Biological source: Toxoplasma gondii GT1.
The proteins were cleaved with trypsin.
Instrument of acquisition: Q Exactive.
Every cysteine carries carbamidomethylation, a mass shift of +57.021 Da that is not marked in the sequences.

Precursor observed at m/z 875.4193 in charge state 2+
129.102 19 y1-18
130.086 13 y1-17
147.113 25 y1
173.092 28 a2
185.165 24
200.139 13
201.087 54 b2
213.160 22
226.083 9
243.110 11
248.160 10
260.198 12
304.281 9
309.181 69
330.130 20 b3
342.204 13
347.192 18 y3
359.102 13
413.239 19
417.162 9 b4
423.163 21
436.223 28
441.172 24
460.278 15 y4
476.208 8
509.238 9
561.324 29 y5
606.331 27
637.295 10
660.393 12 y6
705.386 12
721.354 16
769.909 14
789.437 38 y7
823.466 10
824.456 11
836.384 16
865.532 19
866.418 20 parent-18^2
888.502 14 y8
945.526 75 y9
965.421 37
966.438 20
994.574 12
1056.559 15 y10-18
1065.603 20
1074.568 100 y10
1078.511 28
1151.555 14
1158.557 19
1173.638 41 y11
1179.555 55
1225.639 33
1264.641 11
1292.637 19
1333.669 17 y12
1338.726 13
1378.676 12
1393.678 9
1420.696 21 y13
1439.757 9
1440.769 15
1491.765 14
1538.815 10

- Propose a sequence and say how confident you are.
  AEESCVEGVEVTLAEK [99%]

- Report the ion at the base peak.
  The peak at m/z 1074.568 is y10: the last 10 residues (EGVEVTLAEK), charge 1+.

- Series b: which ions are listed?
  b2, b3 and b4.

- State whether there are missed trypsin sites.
  Zero.